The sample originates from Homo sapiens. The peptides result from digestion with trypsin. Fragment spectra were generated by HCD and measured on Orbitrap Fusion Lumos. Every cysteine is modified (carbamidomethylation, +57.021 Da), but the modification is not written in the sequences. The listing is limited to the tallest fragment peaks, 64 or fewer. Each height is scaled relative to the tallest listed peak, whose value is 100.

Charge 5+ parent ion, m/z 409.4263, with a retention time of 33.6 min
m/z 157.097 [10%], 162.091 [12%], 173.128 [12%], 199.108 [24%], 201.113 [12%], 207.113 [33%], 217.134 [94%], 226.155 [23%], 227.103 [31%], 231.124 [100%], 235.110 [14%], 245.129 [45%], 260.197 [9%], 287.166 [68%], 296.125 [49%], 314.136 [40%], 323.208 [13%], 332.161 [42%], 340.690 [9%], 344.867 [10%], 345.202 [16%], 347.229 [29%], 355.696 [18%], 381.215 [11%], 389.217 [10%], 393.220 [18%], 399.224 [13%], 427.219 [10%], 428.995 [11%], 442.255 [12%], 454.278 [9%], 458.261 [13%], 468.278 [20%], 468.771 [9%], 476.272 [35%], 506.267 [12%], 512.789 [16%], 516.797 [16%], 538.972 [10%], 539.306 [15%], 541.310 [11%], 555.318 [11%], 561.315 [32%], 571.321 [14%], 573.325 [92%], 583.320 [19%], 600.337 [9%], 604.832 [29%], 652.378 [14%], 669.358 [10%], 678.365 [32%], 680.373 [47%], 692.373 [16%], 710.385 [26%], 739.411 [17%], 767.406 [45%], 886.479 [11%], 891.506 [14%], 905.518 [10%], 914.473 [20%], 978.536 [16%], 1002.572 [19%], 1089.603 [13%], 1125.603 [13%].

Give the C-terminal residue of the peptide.
K (lysine).

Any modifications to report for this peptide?
None to report.

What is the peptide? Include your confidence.
PFSPSLRPEPPKHPESIK, 0.98

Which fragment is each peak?
  217.13 a2
  573.33 y5
  287.17 y5^2
  296.13 internal PES-H2O
  680.37 internal PSLRPE
  245.13 b2
  332.16 b3
  314.14 internal PES
  476.27 y4
  207.11 internal FS-CO
  227.10 internal PE
  347.23 y3
  710.39 y6
  199.11 internal PE-CO
  226.16 internal PK
  393.22 b7^2
  355.70 y6^2
  516.80 y9^2
  692.37 y6-H2O
  539.31 y14^3+i
  571.32 y15^3
  235.11 internal FS
  458.26 y4-H2O
  323.21 internal PPK
  506.27 b9^2
  555.32 y5-H2O
  538.97 y14^3
  427.22 internal PESI
  344.87 y9^3
  600.34 y16^3
  260.20 y2
  454.28 internal PSLR

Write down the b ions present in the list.
b2, b3, b7 and b9.

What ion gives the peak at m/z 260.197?
Peak m/z 260.197 -> y2: the last 2 residues (IK), charge 1+.